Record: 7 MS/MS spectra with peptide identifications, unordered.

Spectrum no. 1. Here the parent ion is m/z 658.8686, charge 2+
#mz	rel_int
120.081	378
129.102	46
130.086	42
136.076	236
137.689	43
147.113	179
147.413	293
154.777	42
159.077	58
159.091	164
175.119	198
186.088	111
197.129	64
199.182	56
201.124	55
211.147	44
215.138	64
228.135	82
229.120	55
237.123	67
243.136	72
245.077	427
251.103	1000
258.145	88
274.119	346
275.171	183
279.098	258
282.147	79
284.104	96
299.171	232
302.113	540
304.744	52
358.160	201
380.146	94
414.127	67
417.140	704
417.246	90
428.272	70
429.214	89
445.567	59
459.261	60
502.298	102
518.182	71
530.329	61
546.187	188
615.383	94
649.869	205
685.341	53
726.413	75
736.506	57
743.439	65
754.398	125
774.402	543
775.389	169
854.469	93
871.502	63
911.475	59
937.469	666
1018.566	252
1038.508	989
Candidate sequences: {"QGLFQQINIQK": 0.99}
Precursor error: -1.7 ppm
Identified fragments: 120.081 -> immonium F, 129.102 -> y1-H2O, 130.086 -> y1-NH3, 147.113 -> y1, 186.088 -> b2, 258.145 -> y2-NH3, 275.171 -> y2, 282.147 -> b3-NH3, 299.171 -> b3, 429.214 -> b4-NH3, 502.298 -> y4, 615.383 -> y5, 649.869 -> p-H2O^2, 685.341 -> b6-NH3, 726.413 -> y6-NH3, 743.439 -> y6, 854.469 -> y7-NH3, 871.502 -> y7, 911.475 -> b8-H2O, 1018.566 -> y8

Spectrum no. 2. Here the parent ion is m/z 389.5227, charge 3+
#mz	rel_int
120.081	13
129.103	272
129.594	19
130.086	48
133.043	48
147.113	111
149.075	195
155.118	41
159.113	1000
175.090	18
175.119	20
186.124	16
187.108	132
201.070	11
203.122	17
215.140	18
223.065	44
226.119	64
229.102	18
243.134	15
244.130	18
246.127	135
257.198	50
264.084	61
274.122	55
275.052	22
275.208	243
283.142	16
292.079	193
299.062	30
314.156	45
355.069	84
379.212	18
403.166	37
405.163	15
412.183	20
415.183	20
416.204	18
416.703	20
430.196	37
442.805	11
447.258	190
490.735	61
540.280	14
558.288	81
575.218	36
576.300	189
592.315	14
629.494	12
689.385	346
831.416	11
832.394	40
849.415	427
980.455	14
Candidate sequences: {"SVMC[Carbamidomethyl]LEGDKK": 0.99}
Precursor error: -0.7 ppm
Identified fragments: 129.103 -> y1-H2O, 129.594 -> y2-NH3^2, 130.086 -> y1-NH3, 133.043 -> immonium C(cam), 147.113 -> y1, 159.113 -> a2, 187.108 -> b2, 215.140 -> internal-LE-CO, 243.134 -> internal-LE, 244.130 -> internal-DK, 246.127 -> internal-C[Carbamidomethyl]L-CO, 257.198 -> y2-H2O, 264.084 -> internal-MC[Carbamidomethyl]-CO, 274.122 -> internal-C[Carbamidomethyl]L, 275.208 -> y2, 292.079 -> internal-MC[Carbamidomethyl], 403.166 -> internal-C[Carbamidomethyl]LE, 405.163 -> internal-MC[Carbamidomethyl]L, 415.183 -> internal-LEGD, 416.204 -> y7-H2O^2, 416.703 -> y7-NH3^2, 430.196 -> internal-EGDK, 447.258 -> y4, 490.735 -> y8^2, 558.288 -> y5-H2O, 576.300 -> y5, 689.385 -> y6, 832.394 -> y7-NH3, 849.415 -> y7, 980.455 -> y8

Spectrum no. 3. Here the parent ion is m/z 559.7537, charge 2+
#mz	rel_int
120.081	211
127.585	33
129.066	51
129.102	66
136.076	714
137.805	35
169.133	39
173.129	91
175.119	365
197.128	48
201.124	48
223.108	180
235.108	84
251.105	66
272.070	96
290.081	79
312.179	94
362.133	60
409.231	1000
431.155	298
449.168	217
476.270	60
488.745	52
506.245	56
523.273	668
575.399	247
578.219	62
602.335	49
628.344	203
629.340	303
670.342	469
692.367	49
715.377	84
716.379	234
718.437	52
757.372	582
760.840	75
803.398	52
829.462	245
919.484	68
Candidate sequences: {"[Gln->pyro-Glu]-QSYSFNPHR": 0.99}
Precursor error: -1.1 ppm
Identified fragments: 120.081 -> immonium F, 136.076 -> immonium Y, 175.119 -> y1, 223.108 -> internal-SY-CO, 235.108 -> internal-SF, 251.105 -> internal-SY, 312.179 -> y2, 362.133 -> b3, 409.231 -> y3, 431.155 -> b4-H2O, 449.168 -> b4, 506.245 -> y4-NH3, 523.273 -> y4, 578.219 -> b5-H2O, 670.342 -> y5, 757.372 -> y6

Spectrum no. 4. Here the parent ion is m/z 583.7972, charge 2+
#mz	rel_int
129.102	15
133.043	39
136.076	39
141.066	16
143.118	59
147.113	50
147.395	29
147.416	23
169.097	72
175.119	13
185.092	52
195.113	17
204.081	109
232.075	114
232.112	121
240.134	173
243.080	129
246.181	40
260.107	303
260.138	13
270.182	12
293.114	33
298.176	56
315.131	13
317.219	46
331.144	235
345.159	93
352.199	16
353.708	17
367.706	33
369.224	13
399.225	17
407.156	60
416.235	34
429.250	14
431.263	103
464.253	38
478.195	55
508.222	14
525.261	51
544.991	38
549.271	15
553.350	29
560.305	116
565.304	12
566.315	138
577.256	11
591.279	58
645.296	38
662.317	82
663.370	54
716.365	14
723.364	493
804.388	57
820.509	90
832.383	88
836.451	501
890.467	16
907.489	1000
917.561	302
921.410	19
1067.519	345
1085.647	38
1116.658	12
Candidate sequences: {"VC[Carbamidomethyl]ALYENAVK": 0.99}
Precursor error: -0.3 ppm
Identified fragments: 129.102 -> y1-H2O, 133.043 -> immonium C(cam), 136.076 -> immonium Y, 147.113 -> y1, 204.081 -> internal-C[Carbamidomethyl]A-CO, 232.075 -> internal-C[Carbamidomethyl]A, 232.112 -> a2, 246.181 -> y2, 260.107 -> b2, 293.114 -> internal-YE, 315.131 -> internal-ENA, 317.219 -> y3, 331.144 -> b3, 345.159 -> internal-C[Carbamidomethyl]AL, 407.156 -> internal-YEN, 431.263 -> y4, 478.195 -> internal-YENA, 508.222 -> internal-C[Carbamidomethyl]ALY, 525.261 -> y9-H2O^2, 560.305 -> y5, 723.364 -> y6, 836.451 -> y7, 890.467 -> y8-NH3, 907.489 -> y8, 921.410 -> b8, 1067.519 -> y9

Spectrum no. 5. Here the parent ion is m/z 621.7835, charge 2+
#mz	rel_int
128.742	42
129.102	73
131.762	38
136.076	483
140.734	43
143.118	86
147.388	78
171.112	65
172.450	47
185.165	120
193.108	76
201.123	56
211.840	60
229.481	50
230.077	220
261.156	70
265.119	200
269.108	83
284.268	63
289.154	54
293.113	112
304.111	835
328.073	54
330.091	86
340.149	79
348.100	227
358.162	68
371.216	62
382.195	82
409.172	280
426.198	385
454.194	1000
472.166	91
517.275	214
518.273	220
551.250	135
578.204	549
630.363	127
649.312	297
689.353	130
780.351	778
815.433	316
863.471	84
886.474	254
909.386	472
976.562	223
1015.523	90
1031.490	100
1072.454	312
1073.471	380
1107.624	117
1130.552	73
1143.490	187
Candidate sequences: {"VAYEMMQTNR": 0.99}
Precursor error: -0.7 ppm
Identified fragments: 136.076 -> immonium Y, 143.118 -> a2, 171.112 -> b2, 518.273 -> y4, 649.312 -> y5, 780.351 -> y6, 909.386 -> y7, 1072.454 -> y8, 1143.490 -> y9

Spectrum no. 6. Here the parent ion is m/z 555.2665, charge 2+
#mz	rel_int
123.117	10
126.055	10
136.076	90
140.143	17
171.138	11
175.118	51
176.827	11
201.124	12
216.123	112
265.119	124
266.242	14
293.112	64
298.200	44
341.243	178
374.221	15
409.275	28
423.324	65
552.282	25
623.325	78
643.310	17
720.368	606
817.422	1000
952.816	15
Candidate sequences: {"YEPPAVYDR": 0.99}
Precursor error: -0.4 ppm
Identified fragments: 136.076 -> immonium Y, 175.118 -> y1, 265.119 -> a2, 293.112 -> b2, 552.282 -> y4, 623.325 -> y5, 643.310 -> internal-PPAVYD, 720.368 -> y6, 817.422 -> y7

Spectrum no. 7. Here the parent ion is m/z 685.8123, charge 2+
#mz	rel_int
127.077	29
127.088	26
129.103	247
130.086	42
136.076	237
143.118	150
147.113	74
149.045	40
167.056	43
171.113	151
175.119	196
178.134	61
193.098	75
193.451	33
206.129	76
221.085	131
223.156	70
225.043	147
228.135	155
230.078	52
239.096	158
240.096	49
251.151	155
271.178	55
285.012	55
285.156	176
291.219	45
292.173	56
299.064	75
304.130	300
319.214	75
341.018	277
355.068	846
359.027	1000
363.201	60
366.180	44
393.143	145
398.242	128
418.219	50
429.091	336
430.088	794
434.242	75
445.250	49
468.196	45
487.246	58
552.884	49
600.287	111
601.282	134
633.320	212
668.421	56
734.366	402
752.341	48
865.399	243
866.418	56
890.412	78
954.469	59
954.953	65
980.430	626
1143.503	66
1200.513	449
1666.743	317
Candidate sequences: {"VAGYDMTGMAAQR": 0.99}
Precursor error: -1.3 ppm
Identified fragments: 136.076 -> immonium Y, 143.118 -> a2, 171.113 -> b2, 175.119 -> y1, 228.135 -> b3, 445.250 -> y4, 633.320 -> y6, 734.366 -> y7, 865.399 -> y8, 980.430 -> y9, 1143.503 -> y10, 1200.513 -> y11

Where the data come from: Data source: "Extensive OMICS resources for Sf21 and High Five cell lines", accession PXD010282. Species listed for the study: Spodoptera frugiperda and Trichoplusia ni. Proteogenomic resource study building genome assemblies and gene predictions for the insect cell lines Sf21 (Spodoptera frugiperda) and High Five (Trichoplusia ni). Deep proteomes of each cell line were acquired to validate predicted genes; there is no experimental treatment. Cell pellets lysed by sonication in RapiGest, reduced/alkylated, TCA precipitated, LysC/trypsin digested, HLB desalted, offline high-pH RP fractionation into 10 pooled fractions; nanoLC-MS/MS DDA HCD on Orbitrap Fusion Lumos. Enzyme used for proteolysis: trypsin. The peak lists were processed by MaxQuant, which moves fragments of known charge to their 1+ m/z.